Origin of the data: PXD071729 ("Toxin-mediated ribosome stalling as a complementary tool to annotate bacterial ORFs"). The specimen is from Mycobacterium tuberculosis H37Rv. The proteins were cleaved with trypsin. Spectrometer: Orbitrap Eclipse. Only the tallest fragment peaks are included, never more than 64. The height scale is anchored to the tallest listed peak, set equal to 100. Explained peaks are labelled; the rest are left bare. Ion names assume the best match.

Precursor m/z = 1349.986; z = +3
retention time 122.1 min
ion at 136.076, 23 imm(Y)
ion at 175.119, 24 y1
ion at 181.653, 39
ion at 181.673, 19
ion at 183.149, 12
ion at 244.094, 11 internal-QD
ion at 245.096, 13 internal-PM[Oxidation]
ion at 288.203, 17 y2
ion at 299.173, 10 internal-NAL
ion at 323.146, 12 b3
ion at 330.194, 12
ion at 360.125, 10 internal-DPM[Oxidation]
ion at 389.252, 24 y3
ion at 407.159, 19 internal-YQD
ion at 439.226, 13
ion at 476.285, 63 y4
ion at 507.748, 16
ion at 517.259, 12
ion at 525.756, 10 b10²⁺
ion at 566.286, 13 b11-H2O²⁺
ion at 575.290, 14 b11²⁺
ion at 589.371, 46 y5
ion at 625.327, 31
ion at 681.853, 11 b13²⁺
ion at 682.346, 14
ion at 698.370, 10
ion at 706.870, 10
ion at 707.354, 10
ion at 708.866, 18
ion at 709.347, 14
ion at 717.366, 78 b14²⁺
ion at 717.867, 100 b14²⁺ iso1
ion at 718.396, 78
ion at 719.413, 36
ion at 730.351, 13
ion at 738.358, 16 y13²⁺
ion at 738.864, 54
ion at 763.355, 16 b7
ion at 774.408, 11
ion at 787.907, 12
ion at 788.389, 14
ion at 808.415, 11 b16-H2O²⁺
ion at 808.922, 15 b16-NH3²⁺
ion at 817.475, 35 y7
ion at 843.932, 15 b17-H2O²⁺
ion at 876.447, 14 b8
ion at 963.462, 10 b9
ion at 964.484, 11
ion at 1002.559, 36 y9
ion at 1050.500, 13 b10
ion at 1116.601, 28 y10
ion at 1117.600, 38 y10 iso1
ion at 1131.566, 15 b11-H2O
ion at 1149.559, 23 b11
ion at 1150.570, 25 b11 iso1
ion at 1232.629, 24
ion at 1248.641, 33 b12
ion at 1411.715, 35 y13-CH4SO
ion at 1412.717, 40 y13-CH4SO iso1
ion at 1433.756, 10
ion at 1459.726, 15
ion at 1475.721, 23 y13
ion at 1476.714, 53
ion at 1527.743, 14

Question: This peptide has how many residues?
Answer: Length: 37 residues.

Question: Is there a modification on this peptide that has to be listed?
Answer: The answer is yes: oxidation on M5 and oxidation on M26.

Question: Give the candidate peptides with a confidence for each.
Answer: NAHPM[Oxidation]PVLSSVVNALSAYYQDALDPM[Oxidation]DNGQVELSTIR
Posterior probability: 99%
Could also be: none

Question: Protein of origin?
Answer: Citrate synthase 1 (gltA2, P9WPD5), residues 130 to 166.

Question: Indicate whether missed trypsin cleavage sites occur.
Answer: The peptide contains none.

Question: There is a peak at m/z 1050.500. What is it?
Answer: m/z 1050.500 is identified as b10, representing the first 10 residues (NAHPMPVLSS), charge 1+.